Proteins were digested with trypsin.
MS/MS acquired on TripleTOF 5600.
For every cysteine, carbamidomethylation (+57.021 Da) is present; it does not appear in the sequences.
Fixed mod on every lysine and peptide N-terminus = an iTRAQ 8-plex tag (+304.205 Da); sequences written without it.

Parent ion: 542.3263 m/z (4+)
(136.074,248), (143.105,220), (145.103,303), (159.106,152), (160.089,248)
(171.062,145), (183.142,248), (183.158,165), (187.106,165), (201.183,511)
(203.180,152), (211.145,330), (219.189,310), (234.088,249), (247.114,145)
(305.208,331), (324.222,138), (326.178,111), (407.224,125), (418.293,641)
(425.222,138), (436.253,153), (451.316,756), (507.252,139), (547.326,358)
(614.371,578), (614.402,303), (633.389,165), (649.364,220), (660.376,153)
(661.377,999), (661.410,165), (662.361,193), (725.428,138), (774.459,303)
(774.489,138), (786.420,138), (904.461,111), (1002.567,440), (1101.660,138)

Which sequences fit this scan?
* LENLIDVPLIQYK (firm)

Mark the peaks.
451.316 [y1] | 614.371 [y2] | 418.293 [b1] | 661.377 [b3] | 774.459 [b4] | 1002.567 [b6] | 633.389 [a3] | 136.074 [immonium Y] | 305.208 [tag ion]

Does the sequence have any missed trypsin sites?
None were missed.

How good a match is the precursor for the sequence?
The calculated m/z equals 542.3303; accordingly, the error equals -7.4 ppm.